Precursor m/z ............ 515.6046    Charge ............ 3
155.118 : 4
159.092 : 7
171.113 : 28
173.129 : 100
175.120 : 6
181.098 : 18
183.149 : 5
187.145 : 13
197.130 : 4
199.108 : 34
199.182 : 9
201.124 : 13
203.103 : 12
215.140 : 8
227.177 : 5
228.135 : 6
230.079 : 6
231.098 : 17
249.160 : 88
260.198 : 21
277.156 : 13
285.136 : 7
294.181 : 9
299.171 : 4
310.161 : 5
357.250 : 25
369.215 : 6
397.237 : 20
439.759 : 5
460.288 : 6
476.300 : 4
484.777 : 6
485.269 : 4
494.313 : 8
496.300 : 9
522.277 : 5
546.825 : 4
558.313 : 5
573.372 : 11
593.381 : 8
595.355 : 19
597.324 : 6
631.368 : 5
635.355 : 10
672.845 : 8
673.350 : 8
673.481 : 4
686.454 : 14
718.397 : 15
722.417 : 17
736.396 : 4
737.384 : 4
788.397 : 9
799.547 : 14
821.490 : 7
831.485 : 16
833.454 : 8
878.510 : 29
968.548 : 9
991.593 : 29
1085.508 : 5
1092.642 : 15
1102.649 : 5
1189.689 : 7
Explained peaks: 260.198 is y2 | 631.368 is y5 | 718.397 is y6 | 831.485 is y7 | 968.548 is y8 | 484.777 is y8²⁺ | 558.313 is y9²⁺ | 672.845 is y11²⁺ | 201.124 is b2 | 173.129 is a2 | 673.350 is y11²⁺ isotope
Peptide candidates:
- TVNDFHLSLEEIK (prob. 0.99)
Chemical formula: C69H109N17O23
Mass error: +2.4 ppm
Intensity explained: 25%
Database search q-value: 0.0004

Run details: Enzymatic digestion was performed using trypsin. Fragmentation was carried out by HCD.